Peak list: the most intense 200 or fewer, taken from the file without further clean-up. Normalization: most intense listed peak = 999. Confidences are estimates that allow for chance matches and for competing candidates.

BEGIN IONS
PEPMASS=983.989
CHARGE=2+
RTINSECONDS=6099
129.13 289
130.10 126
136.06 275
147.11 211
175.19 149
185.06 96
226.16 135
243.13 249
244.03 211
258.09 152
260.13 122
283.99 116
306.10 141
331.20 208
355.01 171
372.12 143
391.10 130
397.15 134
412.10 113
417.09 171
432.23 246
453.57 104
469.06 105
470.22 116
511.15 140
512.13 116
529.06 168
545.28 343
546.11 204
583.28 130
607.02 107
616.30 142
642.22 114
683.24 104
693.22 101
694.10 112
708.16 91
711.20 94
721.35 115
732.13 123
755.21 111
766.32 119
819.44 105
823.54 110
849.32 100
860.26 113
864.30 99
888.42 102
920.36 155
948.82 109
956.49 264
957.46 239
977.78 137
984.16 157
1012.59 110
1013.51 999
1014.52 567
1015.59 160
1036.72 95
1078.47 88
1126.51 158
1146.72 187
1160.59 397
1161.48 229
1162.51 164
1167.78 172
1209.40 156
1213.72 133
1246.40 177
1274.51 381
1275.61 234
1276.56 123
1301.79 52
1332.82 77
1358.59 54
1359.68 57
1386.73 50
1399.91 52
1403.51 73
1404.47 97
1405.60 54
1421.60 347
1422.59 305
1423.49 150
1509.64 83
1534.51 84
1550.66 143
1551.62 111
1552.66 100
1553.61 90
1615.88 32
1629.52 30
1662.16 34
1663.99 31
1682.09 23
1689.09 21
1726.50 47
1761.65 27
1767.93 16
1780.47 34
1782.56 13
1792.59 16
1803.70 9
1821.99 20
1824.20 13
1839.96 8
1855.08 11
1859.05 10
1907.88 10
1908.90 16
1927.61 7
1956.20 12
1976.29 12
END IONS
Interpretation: SSNQEFNFGPWQLTAIK
P(correct): 99%
Lower-ranked matches: -
Modified residues: none | Chemical formula: C90H131N23O27 | Backbone bonds with an ion: 10 of 16 | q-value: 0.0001 | Precursor neutral mass: 1965.963 Da | Residues the ladder does not order: S1-Q4, P10-Q12, I16-K17
Peak identities:
- y9, 1013.51
- y9 13C, 1014.52
- y10, 1160.59
- y11, 1274.51
- y12, 1421.60
- y5, 545.28
- y1-H2O, 129.13
- y8, 956.49
- y2-NH3, 243.13
- y4, 432.23
- y11 13C, 1275.61
- y10 13C, 1161.48
- y1 or a2, 147.11
- y3, 331.20
- b5, 546.11
- b4, 417.09
- b5-NH3, 529.06
- y13, 1550.66
- y2, 260.13
- y13 13C, 1551.62
- b6, 693.22
- b12-H2O, 1404.47

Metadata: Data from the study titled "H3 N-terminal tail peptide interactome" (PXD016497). The sample analysed here came from Xenopus laevis. Experimental condition: material: egg extract; extract: biotinylated H3.3 N-terminal tail peptide pull-down, streptavidin beads. Digestion protease: trypsin. Fragmentation was carried out by HCD, with Orbitrap Fusion as the instrument. Fragment m/z values are accurate only to about 0.5.